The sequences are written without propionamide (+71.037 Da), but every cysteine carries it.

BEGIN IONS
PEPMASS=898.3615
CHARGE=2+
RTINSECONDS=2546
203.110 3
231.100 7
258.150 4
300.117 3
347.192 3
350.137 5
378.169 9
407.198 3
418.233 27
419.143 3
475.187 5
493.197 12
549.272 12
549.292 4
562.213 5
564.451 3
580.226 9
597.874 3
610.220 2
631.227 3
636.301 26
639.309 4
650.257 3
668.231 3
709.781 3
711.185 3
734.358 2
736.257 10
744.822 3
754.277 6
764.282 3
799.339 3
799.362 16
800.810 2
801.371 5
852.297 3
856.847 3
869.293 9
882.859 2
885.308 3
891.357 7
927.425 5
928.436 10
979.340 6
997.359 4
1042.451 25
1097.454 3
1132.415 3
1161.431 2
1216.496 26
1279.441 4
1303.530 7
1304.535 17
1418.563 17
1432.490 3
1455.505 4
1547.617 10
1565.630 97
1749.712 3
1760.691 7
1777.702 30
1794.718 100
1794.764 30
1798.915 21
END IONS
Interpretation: TEFDSCDQYSMAAEK (confidence 0.99)
PTMs: only the fixed ones | Formula: C74H110N18O30S2 | Theoretical neutral mass: 1794.7077 Da | Matched intensity: 54% | Bonds covered: 11 of 14 | Source protein: Brefeldin A-inhibited guanine nucleotide-exchange protein 3 (ARFGEF3, Q5TH69) | Location: 606-620 | Order not shown by the fragments: T1-E2, A13-K15
Fragment matches:
- y3, 347.192
- y4, 418.233
- y5, 549.272
- y6, 636.301
- y7, 799.362
- y8, 927.425
- y9, 1042.451
- y10, 1216.496
- y11, 1303.530
- y12, 1418.563
- y12^2+, 709.781
- y13, 1565.630
- b2, 231.100
- b3, 378.169
- b4, 493.197
- b5, 580.226
- b6, 754.277
- b7, 869.293
- b8, 997.359
- y2-H2O, 258.150
- y13-H2O, 1547.617
- b4-H2O, 475.187
- b5-H2O, 562.213
- b6-H2O, 736.257
- b8-H2O, 979.340
- b12-NH3, 1432.490
- int(FDS), 350.137

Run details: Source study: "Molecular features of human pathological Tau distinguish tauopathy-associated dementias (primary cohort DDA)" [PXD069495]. The biological source of the sample is Homo sapiens. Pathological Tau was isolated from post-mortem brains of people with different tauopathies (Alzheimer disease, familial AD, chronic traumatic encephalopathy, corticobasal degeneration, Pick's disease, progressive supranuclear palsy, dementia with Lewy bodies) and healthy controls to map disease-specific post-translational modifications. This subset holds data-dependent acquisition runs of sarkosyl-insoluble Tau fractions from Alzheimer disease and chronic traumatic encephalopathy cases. The proteins had been digested by trypsin. Acquisition instrument: timsTOF Pro.